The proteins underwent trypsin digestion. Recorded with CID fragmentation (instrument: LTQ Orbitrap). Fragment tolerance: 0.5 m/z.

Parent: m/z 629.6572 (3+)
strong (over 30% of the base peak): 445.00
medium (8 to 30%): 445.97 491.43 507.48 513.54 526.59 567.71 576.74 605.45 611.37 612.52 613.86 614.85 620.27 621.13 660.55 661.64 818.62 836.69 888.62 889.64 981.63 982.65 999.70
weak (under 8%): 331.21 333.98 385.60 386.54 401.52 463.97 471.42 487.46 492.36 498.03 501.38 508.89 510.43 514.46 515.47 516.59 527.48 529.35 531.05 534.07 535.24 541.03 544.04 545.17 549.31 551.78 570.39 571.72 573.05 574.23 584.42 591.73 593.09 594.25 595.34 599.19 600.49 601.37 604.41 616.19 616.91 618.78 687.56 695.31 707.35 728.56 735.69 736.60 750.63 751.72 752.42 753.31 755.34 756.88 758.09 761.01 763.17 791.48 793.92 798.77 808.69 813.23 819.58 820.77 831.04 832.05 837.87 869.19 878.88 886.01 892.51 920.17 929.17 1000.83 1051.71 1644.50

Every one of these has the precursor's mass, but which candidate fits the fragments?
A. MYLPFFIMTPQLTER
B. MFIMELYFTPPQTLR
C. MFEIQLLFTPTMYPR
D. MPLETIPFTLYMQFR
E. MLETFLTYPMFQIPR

E, which is MLETFLTYPMFQIPR. How many b and y ions match? 3 for A, 3 for B, 3 for C, 4 for D and 14 for E.

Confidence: secure
Fragment ions: 445.00 (y7++), 526.59 (y8++), 888.62 (y7), 889.64 (y7 13C), 981.63 (b8-H2O), 491.43 (b8-H2O++), 660.55 (y5), 818.62 (b7-H2O), 513.54 (y4), 576.74 (y9++), 982.65 (b8-H2O 13C), 999.70 (b8), 836.69 (b7), 605.45 (b10-H2O++ or b5-NH3), 819.58 (b7-H2O 13C), 837.87 (b7 13C), 514.46 (y4 13C), 604.41 (b5-H2O), 1051.71 (y8), 1000.83 (b8 13C), 735.69 (b6)